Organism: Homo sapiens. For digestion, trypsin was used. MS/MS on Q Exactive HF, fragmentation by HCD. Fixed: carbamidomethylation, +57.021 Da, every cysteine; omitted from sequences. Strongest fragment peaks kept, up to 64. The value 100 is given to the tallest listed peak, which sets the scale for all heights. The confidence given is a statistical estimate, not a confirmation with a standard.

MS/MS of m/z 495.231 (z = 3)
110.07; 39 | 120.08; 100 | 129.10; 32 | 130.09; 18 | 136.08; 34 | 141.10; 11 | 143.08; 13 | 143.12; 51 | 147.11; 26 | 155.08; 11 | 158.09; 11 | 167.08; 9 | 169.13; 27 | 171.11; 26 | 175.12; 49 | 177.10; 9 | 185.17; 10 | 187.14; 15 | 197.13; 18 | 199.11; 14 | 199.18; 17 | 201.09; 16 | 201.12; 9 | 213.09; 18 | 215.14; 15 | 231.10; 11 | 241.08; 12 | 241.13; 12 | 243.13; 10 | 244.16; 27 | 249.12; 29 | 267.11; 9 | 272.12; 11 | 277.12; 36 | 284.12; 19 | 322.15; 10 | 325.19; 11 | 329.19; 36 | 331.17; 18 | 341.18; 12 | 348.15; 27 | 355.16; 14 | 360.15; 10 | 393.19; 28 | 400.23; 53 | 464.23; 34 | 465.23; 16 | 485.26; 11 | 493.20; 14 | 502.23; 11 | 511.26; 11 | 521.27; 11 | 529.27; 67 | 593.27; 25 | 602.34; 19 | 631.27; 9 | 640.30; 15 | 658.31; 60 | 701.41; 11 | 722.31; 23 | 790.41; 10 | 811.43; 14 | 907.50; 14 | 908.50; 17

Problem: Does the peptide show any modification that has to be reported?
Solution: Yes, it carries oxidation on M12.

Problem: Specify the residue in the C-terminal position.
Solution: Arginine, symbol R.

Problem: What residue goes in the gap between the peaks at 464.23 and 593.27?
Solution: The two peaks differ by 129.04; this matches glutamate (E), residue mass 129.04.

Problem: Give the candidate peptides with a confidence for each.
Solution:
  FEAAETLEEAAM(ox)R, probability 0.99

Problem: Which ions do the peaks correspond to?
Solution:
m/z 120.08: imm. F
m/z 158.09: y1-NH3+
m/z 175.12: y1+
m/z 249.12: a2+
m/z 272.12: internal-EAA
m/z 277.12: b2+
m/z 322.15: y2+
m/z 329.19: y3-CH4SO+
m/z 348.15: b3+
m/z 393.19: y3+
m/z 400.23: y4-CH4SO+
m/z 464.23: y4+
m/z 529.27: y5-CH4SO+
m/z 593.27: y5+
m/z 631.27: b6-H2O+
m/z 658.31: y6-CH4SO+
m/z 722.31: y6+

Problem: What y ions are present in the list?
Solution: y1, y2, y3, y4, y5 and y6.

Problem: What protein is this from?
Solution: Kinesin light chain 1 (KLC1, Q07866), residues 480 to 492.

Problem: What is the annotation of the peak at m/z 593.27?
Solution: That peak, m/z 593.27, is y5+: the last 5 residues (EAAMR), charge 1+.